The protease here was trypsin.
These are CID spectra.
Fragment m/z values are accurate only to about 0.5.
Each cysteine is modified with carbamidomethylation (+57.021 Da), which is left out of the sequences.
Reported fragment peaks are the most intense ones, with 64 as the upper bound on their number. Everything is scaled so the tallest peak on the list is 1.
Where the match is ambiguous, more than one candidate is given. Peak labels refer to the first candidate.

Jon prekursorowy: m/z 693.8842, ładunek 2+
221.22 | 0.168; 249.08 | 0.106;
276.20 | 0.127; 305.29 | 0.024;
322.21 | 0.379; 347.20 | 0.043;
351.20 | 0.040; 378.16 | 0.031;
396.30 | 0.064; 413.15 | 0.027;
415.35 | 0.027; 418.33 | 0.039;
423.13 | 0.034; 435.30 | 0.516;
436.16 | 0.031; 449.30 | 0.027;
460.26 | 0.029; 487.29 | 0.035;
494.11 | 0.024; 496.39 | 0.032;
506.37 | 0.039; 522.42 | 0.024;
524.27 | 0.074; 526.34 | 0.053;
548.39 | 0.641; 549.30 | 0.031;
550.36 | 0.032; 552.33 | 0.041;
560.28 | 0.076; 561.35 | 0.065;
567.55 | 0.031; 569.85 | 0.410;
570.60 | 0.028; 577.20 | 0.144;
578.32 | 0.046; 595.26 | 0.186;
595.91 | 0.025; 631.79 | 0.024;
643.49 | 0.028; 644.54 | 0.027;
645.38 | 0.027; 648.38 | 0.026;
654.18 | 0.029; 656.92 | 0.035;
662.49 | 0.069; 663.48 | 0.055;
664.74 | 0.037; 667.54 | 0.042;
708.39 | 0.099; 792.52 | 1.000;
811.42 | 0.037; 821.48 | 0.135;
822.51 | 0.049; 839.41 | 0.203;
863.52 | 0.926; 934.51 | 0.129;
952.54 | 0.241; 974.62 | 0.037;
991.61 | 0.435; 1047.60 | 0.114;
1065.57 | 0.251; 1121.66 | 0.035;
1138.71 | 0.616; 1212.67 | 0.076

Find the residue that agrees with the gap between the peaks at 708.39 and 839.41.
The gap comes to 131.02. The residue that fits is methionine (M), residue mass 131.04.

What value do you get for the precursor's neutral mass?
Neutral mass: 1385.754 Da; formula: (m/z − 1.00728) × 2.

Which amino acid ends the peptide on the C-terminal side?
R (arginine).

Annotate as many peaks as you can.
mz,ion
221.22,a2
249.08,b2
322.21,y2
378.16,b3-H2O
396.30,b3
418.33,y3-NH3
435.30,y3
436.16,y3 M+1
506.37,b4-H2O
524.27,b4
548.39,y4
549.30,y4 M+1
569.85,y9²⁺
577.20,b5-H2O
595.26,b5
643.49,y10²⁺
662.49,y5-NH3
708.39,b6
792.52,y6
811.42,a7
821.48,b7-H2O
839.41,b7
863.52,y7
934.51,b8-H2O
952.54,b8
974.62,y8-NH3
991.61,y8
1047.60,b9-H2O
1065.57,b9
1121.66,y9-NH3
1138.71,y9
1212.67,b10

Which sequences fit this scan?
TFFQALMLLFR (99%)